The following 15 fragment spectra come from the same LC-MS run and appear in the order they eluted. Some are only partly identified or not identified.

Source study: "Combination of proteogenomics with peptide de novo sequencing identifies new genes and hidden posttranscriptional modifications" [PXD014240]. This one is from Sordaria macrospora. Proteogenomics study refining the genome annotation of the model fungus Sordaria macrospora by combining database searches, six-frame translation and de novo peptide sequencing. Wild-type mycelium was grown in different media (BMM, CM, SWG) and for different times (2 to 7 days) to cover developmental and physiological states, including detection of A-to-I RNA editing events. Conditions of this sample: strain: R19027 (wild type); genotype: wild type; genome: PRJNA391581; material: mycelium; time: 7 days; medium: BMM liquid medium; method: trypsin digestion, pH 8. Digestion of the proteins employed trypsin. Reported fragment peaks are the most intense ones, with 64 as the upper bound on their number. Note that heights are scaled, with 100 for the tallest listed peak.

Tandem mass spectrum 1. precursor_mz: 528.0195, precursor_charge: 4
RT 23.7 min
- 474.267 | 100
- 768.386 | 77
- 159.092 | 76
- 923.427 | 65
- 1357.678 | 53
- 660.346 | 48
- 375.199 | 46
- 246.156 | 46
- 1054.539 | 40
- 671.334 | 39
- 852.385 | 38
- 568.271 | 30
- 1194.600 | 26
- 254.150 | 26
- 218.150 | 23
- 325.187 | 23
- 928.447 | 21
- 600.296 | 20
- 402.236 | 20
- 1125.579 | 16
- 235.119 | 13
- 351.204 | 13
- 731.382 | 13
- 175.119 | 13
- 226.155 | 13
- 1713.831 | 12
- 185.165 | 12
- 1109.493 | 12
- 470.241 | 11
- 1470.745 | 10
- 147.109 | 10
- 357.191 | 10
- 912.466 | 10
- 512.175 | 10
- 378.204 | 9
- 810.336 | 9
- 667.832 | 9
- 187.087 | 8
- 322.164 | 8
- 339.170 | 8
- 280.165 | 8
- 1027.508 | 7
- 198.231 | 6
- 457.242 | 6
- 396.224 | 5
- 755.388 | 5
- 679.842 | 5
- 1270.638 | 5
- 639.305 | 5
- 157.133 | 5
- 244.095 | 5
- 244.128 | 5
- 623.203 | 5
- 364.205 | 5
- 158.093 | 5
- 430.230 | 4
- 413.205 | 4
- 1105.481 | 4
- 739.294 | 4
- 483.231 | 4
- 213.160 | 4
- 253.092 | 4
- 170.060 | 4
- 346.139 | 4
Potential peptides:
1. (+26)-LNAAGDAISDKVSENKHDAK 85%
2. none of these 15%
Modified residues: an acetaldehyde adduct on the N-terminus; Backbone bonds with an ion: 11 of 19
What each peak is:
1357.678  y12
568.271  b6
254.150  b2
218.150  y2
325.187  b3
928.447  y8
226.155  a2
1713.831  y16
470.241  y4
1470.745  y13
1027.508  y9
396.224  b4
1270.638  y11
639.305  b7
244.095  int AGD
430.230  int SDKV

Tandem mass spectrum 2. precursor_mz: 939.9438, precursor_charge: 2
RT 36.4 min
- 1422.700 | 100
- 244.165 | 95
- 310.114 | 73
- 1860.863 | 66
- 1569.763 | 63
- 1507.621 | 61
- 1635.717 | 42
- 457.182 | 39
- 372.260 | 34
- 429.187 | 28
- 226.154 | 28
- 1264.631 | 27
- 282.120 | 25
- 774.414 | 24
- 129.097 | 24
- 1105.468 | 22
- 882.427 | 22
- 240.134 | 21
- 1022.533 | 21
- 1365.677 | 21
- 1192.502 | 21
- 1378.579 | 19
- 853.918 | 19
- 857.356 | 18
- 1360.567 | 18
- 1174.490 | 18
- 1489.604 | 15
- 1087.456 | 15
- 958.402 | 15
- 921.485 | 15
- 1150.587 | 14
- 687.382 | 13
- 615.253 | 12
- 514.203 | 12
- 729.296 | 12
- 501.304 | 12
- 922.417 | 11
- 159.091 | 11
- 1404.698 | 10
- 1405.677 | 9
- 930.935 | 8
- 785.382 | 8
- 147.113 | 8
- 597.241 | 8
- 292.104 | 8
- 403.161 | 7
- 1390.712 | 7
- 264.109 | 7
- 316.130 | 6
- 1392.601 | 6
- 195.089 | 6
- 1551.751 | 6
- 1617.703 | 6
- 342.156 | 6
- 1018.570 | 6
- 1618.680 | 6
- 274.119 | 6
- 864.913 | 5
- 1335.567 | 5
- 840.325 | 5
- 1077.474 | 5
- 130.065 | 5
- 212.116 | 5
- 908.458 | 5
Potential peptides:
1. N(deam)GHFGTNQTFSWEKPK 99%
Modified residues: deamidation on N1; Formula: C85H119N23O26; Backbone bonds with an ion: 15 of 15
What each peak is:
1422.700  y12
244.165  y2
310.114  b3
1569.763  y13
1507.621  b13
1635.717  b14
457.182  b4
372.260  y3
429.187  a4
226.154  y2-H2O
1264.631  y10
282.120  a3
774.414  y6
1105.468  b10
882.427  y15²⁺
1022.533  y8
1365.677  y11
1192.502  b11
1378.579  b12
853.918  y14²⁺
857.356  b8
1360.567  b12-H2O
1174.490  b11-H2O
1489.604  b13-H2O
1087.456  b10-H2O
958.402  b9
921.485  y7
1150.587  y9
687.382  y5
615.253  b6
514.203  b5
729.296  b7
501.304  y4
159.091  W immonium
1404.698  y12-H2O
1405.677  y12-NH3
930.935  precursor-H2O²⁺
785.382  y13²⁺
147.113  y1
597.241  b6-H2O
292.104  b3-H2O
403.161  int SWE
316.130  int WE
195.089  int GH
1551.751  y13-H2O
1617.703  b14-H2O
342.156  int GHF
1618.680  b14-NH3
274.119  int SW
840.325  b8-NH3
1077.474  a10

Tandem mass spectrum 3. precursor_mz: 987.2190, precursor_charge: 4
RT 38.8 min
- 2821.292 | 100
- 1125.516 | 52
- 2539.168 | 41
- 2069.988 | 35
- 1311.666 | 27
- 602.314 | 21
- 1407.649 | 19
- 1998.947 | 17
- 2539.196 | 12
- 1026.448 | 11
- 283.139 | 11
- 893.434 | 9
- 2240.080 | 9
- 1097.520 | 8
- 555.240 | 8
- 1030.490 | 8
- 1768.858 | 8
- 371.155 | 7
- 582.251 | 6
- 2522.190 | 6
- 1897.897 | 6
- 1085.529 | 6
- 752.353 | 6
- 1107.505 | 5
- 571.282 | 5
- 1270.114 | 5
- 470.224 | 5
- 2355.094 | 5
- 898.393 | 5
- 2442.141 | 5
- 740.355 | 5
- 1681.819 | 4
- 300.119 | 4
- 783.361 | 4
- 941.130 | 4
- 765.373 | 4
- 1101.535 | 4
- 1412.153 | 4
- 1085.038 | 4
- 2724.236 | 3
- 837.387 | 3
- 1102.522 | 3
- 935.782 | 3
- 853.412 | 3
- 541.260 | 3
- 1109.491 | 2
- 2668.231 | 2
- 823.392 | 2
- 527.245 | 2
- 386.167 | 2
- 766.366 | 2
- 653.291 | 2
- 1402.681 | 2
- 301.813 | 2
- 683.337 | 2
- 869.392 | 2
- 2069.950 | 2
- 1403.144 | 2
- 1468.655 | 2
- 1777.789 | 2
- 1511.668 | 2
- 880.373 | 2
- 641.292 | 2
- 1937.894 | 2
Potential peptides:
1. AGQEGKPN(deam)DQVPGGAPSDAVATESNQQPIAHGAYPGTAEK 95%
Modified residues: deamidation on N8; Formula: C166H257N49O63; Backbone bonds with an ion: 24 of 39
What each peak is:
2821.292  y29
1125.516  b11
2069.988  y20
1311.666  y13
602.314  y6
1407.649  b15
1998.947  y19
2539.196  y25
1026.448  b10
283.139  int PGGA
893.434  y9
2240.080  y22
1097.520  a11
555.240  int PN(deam)DQV
1030.490  y10
1768.858  y17
371.155  int APSD
2522.190  y25-NH3
1897.897  y18
1107.505  b11-H2O
571.282  b6
1270.114  y25²⁺
470.224  int PSDAV
2355.094  y23
898.393  b9
2442.141  y24
1681.819  y16
300.119  int PSD
783.361  b8
941.130  y29³⁺
765.373  y7
1101.535  y11
1085.038  y21²⁺
2724.236  y28
541.260  int PSDAVA
386.167  b4
1402.681  y29-NH3²⁺
1777.789  b19
880.373  b9-H2O
1937.894  y39²⁺

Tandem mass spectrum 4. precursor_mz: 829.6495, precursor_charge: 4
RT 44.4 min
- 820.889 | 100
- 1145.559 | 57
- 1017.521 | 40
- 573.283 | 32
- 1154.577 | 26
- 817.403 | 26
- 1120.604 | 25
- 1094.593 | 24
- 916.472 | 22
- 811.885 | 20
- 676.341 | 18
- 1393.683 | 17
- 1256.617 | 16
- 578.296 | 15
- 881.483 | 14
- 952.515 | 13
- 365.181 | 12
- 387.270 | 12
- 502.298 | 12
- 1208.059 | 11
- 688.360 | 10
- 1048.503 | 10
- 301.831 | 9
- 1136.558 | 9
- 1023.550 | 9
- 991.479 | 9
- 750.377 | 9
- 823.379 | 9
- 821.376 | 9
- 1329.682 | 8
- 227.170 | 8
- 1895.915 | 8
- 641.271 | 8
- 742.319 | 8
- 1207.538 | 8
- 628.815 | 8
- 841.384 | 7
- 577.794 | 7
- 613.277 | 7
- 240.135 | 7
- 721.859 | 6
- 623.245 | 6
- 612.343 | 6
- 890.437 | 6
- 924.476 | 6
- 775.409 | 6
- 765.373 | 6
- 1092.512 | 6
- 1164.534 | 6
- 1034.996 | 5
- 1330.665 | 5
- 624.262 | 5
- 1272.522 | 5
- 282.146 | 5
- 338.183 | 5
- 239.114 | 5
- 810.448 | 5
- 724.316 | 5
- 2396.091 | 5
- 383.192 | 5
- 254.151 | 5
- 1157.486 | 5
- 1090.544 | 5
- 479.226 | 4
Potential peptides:
1. LLTDSTTAVSGSNGN(deam)GGSSVDHHPVTVTGVEYR 45%
2. LLTDSTTAVSGSN(deam)GNGGSSVDHHPVTVTGVEYR 5%
3. none of these 50%
What each peak is for the leading candidate:
1120.604  y10
1023.550  y9
1207.538  y24²⁺
924.476  y8
1034.996  y20²⁺
338.183  y2
2396.091  y24-H2O

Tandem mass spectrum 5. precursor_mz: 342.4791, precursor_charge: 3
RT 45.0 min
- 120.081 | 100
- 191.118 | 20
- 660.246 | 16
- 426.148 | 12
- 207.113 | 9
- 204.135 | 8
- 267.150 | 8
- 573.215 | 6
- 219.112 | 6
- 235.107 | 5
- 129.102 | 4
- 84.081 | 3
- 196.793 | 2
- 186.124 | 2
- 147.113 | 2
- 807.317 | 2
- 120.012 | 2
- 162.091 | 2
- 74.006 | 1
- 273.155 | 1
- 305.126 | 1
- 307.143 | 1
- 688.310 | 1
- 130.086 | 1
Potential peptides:
1. AFFSFC(cys)GK 90%
Modified residues: cysteinylation on C6; Formula: C47H64N10O12S2; Backbone bonds with an ion: 6 of 7
What each peak is:
120.081  F immonium
191.118  a2
660.246  y5
426.148  y3
207.113  int FS-CO
204.135  y2
573.215  y4
219.112  b2
235.107  int FS
129.102  y1-H2O
84.081  K-NH3 immonium
186.124  y2-H2O
147.113  y1
807.317  y6
130.086  y1-NH3

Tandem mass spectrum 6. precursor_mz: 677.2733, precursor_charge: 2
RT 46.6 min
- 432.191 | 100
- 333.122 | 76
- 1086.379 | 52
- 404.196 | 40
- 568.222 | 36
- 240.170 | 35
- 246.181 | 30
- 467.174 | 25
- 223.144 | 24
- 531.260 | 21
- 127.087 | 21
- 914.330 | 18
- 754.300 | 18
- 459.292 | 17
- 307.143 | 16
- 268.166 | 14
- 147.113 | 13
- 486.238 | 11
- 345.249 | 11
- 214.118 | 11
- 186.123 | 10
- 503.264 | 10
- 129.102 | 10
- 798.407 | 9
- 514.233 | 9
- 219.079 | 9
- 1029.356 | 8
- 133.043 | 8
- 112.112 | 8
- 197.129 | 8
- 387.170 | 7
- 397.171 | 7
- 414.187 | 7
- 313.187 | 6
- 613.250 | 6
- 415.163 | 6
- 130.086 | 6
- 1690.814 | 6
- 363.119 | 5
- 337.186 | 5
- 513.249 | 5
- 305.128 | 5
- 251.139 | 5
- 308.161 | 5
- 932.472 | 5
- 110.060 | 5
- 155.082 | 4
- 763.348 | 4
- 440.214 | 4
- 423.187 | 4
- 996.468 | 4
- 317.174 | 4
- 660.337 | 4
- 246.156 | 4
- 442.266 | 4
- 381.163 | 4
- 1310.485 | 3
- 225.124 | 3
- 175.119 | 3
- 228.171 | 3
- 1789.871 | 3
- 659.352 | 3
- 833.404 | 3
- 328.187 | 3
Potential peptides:
1. (+26)-QLGDC(cam)WTC(cam)C(cam)K 80%
2. none of these 20%
What each peak is:
1086.379  y8
568.222  y4
240.170  a2
467.174  y3
127.087  a1
914.330  y6
754.300  y5
307.143  y2
268.166  b2
147.113  y1
129.102  y1-H2O
1029.356  y7
133.043  C(cam) immonium
130.086  y1-NH3
251.139  b2-NH3
308.161  b3-NH3
155.082  b1
440.214  b4
423.187  b4-NH3

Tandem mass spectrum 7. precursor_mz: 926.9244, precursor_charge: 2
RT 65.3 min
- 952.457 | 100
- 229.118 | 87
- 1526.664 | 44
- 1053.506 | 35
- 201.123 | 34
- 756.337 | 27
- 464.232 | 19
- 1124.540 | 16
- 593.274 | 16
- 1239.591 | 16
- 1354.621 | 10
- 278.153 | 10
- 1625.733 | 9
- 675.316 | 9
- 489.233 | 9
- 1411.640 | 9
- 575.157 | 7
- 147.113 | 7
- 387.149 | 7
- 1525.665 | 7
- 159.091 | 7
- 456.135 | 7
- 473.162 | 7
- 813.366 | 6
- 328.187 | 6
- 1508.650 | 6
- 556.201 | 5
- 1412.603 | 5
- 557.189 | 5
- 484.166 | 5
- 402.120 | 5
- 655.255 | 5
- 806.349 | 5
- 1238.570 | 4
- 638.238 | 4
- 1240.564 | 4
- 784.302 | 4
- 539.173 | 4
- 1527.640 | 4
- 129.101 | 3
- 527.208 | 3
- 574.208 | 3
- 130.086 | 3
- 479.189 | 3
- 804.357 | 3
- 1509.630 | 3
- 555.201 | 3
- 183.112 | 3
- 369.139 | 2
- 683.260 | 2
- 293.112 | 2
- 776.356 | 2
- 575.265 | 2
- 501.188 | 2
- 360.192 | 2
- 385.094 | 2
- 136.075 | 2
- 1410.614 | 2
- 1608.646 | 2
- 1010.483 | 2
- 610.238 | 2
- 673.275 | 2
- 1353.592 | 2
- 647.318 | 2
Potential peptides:
1. VEVN(deam)GDNATPVYEWMK 85%
2. none of these 15%
Modified residues: deamidation on N4; Formula: C82H121N19O28S; Backbone bonds with an ion: 10 of 15
What each peak is:
952.457  y7
229.118  b2
1053.506  y8
201.123  a2
756.337  y5
464.232  y3
1124.540  y9
593.274  y4
278.153  y2
675.316  int PVYEW
489.233  int PVYE
147.113  y1
387.149  int VN(deam)GD
1525.665  y13
159.091  W immonium
328.187  b3
806.349  int PVYEWM
129.101  y1-H2O
130.086  y1-NH3
479.189  int YEW
804.357  y14-NH3²⁺
293.112  int YE
575.265  y4-H2O
360.192  int PVY
136.075  Y immonium

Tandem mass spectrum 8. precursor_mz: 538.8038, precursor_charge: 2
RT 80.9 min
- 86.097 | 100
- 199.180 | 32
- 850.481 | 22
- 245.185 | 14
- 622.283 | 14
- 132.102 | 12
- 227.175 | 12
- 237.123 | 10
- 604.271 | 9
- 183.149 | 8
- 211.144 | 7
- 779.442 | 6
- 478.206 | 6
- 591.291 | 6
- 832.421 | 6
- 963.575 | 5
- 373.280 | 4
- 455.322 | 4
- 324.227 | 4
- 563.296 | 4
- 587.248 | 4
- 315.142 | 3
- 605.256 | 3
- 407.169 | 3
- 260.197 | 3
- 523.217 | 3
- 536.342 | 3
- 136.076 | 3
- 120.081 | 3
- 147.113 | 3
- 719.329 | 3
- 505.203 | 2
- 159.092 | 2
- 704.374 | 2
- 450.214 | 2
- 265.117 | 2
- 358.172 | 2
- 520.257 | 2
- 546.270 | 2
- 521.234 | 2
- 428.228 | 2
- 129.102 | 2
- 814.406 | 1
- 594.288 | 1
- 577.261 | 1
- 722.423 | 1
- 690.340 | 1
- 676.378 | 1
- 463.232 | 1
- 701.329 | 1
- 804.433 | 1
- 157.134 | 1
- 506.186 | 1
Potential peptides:
1. TYGSNVPILL 99%
Modified residues: none; Formula: C50H81N11O15; Backbone bonds with an ion: 6 of 9; Specificity: one end was not made by the enzyme
What each peak is:
86.097  L/I immonium
245.185  y2
622.283  b6
132.102  y1
227.175  y2-H2O
237.123  a2
604.271  b6-H2O
183.149  int PI-CO
211.144  int PI
832.421  b8
455.322  y4
324.227  int PIL
605.256  b6-NH3
523.217  b5
136.076  Y immonium
719.329  b7
505.203  b5-H2O
265.117  b2
358.172  int GSNV
814.406  b8-H2O
594.288  a6
701.329  b7-H2O
506.186  b5-NH3

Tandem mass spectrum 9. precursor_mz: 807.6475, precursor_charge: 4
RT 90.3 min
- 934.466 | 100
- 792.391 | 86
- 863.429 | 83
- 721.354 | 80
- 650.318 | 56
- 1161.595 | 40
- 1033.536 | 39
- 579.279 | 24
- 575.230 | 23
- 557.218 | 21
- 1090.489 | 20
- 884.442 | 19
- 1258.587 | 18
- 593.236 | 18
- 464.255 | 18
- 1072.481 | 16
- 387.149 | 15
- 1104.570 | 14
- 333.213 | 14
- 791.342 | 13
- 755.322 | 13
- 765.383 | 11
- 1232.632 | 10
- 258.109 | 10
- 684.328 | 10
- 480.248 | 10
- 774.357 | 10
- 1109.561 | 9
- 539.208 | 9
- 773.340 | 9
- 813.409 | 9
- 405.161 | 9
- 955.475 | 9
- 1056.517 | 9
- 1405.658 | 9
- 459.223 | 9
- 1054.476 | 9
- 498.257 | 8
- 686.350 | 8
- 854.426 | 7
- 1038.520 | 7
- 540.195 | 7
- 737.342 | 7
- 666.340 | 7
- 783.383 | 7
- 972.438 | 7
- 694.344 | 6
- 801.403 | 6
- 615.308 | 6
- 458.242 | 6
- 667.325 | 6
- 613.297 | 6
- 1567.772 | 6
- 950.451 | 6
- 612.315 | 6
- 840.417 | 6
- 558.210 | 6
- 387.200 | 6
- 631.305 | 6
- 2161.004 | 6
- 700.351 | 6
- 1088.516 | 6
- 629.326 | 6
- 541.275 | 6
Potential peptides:
1. STSESTPTPTTP(ox)AFAATATSAAGAVAAAAADMSVK selected as M+1 90%
Modified residues: oxidation on P12; Formula: C135H220N36O53S; Backbone bonds with an ion: 16 of 34
What each peak is:
934.466  y10
792.391  y8
863.429  y9
721.354  y7
650.318  y6
1161.595  y13
1033.536  y11
579.279  y5
575.230  b6-H2O
1090.489  b11
593.236  b6
464.255  y4
1072.481  b11-H2O
387.149  b4-H2O
1104.570  y12
333.213  y3
791.342  b8
1232.632  y14
258.109  b3-H2O
405.161  b4
459.223  y10-NH3²⁺
498.257  int PTPTT
631.305  int PTTP(ox)AF

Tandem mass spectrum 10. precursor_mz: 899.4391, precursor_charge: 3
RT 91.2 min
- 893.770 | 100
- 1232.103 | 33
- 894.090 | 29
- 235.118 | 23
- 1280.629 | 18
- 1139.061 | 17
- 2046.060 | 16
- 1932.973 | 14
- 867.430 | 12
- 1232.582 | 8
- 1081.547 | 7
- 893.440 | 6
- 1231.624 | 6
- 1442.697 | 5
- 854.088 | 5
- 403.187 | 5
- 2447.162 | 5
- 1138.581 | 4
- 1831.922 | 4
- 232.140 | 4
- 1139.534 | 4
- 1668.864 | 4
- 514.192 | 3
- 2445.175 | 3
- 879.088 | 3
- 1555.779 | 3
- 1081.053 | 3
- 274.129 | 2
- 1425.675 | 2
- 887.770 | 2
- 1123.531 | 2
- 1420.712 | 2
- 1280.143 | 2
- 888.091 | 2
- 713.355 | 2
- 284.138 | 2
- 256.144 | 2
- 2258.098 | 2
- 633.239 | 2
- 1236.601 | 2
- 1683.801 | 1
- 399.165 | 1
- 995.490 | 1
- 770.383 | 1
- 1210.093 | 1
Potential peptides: unidentified

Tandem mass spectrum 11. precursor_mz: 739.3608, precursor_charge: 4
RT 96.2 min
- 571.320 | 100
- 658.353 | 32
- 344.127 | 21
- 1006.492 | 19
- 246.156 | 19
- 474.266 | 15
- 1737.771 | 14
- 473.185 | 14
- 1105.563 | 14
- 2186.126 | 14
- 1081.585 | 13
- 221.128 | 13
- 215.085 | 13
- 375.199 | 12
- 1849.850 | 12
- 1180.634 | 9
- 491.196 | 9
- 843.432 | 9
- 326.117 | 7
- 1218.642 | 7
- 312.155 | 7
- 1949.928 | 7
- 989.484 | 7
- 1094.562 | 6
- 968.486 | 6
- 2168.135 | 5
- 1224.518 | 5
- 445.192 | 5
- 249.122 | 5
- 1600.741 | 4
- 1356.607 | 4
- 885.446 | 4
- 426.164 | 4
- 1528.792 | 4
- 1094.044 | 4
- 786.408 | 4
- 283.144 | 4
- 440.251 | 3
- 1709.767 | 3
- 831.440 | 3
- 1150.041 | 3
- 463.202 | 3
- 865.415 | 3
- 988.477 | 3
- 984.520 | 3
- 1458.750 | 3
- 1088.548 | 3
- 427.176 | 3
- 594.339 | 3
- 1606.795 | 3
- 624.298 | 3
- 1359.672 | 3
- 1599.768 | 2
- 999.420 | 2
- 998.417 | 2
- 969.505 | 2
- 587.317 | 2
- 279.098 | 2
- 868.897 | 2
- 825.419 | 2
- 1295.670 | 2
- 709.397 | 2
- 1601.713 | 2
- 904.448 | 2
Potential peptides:
1. C(pyrocam)VTFYDPVDKFPFHLVYGQSPVEAR 70%
2. none of these 30%
What each peak is:
571.320  y5
658.353  y6
344.127  b3
1006.492  y9
246.156  y2
474.266  y4
473.185  b4-H2O
1105.563  y10
2186.126  y19
221.128  int TF-CO
215.085  a2
375.199  y3
1849.850  b15
491.196  b4
843.432  y8
326.117  b3-H2O
1218.642  y11
312.155  int DPV
2168.135  y19-H2O
249.122  int TF
426.164  int FYD
786.408  y7
440.251  int PVDK
463.202  a4
988.477  y9-H2O
1088.548  y10-NH3
594.339  int PFHLV
587.317  int PVDKF
279.098  int YD
868.897  b14²⁺
825.419  y8-H2O

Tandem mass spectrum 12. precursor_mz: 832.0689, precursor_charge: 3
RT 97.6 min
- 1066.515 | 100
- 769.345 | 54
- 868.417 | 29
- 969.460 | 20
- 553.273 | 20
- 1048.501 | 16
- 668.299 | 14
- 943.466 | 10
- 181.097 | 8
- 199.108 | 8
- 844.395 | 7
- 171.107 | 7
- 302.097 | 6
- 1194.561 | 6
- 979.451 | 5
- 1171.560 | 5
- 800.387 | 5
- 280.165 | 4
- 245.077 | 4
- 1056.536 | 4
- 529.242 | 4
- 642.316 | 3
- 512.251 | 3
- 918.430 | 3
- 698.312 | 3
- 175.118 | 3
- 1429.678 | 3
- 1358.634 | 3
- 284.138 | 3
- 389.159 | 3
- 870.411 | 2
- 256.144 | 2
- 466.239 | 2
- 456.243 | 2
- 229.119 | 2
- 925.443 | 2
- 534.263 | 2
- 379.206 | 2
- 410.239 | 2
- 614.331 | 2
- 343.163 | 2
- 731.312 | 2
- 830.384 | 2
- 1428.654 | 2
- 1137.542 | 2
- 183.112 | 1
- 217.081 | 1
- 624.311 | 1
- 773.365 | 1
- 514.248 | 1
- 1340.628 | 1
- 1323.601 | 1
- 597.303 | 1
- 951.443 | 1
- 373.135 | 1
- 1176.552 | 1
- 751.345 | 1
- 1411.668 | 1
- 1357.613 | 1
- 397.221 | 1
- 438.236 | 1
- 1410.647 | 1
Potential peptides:
1. IGLGDWW(ox)VLDEGAPTVTDSSGFR 75%
2. none of these 25%
What each peak is:
1066.515  y10
769.345  y7
868.417  y8
969.460  y9
553.273  y5
1048.501  y10-H2O
668.299  y6
943.466  b8
181.097  int PT-H2O
199.108  int PT
844.395  b7
302.097  int DEG
1194.561  y12
1171.560  b10
245.077  int DE
1056.536  b9
642.316  b6
918.430  y17-NH3²⁺
175.118  y1
389.159  int WW(ox)
466.239  y4
456.243  b5
229.119  int LD
925.443  b8-H2O
379.206  y3
614.331  a6
1428.654  b13
1137.542  y11
217.081  int TD
624.311  b6-H2O
514.248  int PTVTD
1323.601  y13
951.443  y9-H2O
373.135  int DEGA
1176.552  y12-H2O
751.345  y7-H2O
438.236  b5-H2O
1410.647  b13-H2O

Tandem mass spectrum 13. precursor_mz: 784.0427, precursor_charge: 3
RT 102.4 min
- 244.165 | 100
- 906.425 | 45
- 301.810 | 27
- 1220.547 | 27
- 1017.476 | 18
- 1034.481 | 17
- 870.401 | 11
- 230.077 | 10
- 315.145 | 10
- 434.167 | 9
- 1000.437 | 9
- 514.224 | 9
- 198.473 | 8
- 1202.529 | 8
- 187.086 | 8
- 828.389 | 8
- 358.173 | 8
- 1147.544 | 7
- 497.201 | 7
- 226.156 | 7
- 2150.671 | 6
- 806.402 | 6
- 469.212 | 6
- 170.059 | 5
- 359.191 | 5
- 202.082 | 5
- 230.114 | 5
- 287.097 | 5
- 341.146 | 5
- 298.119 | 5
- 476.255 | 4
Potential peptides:
1. NDGNLLQDFIWQTQQW(kyn)DPK 85%
2. none of these 15%
Modified residues: oxidation to kynurenine on W16; Formula: C105H152N28O34; Backbone bonds with an ion: 10 of 18
What each peak is:
244.165  y2
906.425  y7
1220.547  y9
1017.476  b9
1034.481  y8
870.401  b8
230.077  b2
315.145  int WQ
434.167  int QW(kyn)D
1000.437  b9-NH3
514.224  b5
358.173  int QTQ
497.201  b5-NH3
226.156  y2-H2O
359.191  y3
202.082  a2
230.114  int QT
287.097  b3

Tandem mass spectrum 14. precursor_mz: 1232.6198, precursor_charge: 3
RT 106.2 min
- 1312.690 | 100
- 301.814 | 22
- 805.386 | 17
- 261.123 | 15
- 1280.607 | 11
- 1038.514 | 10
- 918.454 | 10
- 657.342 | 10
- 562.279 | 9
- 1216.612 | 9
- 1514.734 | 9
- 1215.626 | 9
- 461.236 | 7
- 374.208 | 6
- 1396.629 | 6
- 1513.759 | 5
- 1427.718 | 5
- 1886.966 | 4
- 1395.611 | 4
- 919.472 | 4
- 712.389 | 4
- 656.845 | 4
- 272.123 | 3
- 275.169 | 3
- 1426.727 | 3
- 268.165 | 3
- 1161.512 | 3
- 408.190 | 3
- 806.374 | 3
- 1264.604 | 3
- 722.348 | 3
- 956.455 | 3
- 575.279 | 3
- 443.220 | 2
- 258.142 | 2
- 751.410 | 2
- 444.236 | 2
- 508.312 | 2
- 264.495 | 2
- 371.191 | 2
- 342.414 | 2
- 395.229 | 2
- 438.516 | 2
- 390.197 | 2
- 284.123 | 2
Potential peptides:
1. VIVN(deam)GVEYQNYDPAVFPYLSNPPTVIGWTADQK 85%
2. none of these 15%
Modified residues: deamidation on N4; Formula: C172H251N39O52; Backbone bonds with an ion: 13 of 32
What each peak is:
1312.690  y12
805.386  y7
261.123  int PY
1280.607  b11
918.454  y8
562.279  y5
1215.626  y11
461.236  y4
374.208  int PYL
1513.759  y14
1427.718  y13 13C
1886.966  y17
712.389  b7
656.845  y12²⁺
272.123  int VN(deam)G
275.169  y2
1426.727  y13
268.165  int PAV
408.190  int FPY
575.279  int PYLSN
443.220  y4-H2O
258.142  y2-NH3
508.312  int PPTVI
371.191  int VN(deam)GV
395.229  int PPTV
390.197  y3
284.123  int DPA

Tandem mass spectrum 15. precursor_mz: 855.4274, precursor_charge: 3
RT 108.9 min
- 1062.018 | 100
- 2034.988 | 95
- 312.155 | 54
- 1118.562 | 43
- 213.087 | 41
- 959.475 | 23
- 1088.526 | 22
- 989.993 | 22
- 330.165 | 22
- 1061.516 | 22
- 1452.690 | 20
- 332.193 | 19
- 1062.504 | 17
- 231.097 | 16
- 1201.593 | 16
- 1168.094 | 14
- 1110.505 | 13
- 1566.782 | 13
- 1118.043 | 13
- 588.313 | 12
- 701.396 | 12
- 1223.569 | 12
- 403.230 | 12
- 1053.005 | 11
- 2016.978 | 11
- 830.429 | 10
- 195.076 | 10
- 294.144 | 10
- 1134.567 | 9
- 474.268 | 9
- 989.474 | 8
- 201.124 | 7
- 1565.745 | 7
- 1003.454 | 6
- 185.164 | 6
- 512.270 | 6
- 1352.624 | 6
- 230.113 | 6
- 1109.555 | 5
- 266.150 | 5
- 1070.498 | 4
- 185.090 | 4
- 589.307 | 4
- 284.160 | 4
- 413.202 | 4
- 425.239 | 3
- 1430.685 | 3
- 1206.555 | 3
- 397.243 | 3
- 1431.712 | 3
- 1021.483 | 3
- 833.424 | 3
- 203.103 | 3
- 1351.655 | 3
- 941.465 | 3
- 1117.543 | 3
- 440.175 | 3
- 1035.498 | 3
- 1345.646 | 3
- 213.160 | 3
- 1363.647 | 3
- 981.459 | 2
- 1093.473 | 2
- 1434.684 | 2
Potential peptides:
1. ETVLSGPTDVITQLEEELNAAGQK with a sodium ion in place of a proton (+21.982 Da) (unlocalised) 90%
What each peak is:
2034.988  y19
312.155  b3-H2O
213.087  b2-H2O
959.475  y9
1088.526  y10
330.165  b3
1061.516  y20²⁺
332.193  y3
231.097  b2
1201.593  y11
1118.043  y21²⁺
588.313  y6
701.396  y7
403.230  y4
1053.005  y20-NH3²⁺
2016.978  y19-H2O
830.429  y8
1134.567  b11
474.268  y5
989.474  y18²⁺
201.124  int TV
1003.454  b10-H2O
185.164  int VL-CO
512.270  b5-H2O
230.113  int TQ
1109.555  y21-NH3²⁺
1070.498  y10-H2O
425.239  b4-H2O
1430.685  y13
1021.483  b10
203.103  a2
941.465  y9-H2O
1345.646  b13-H2O
213.160  int VL
1363.647  b13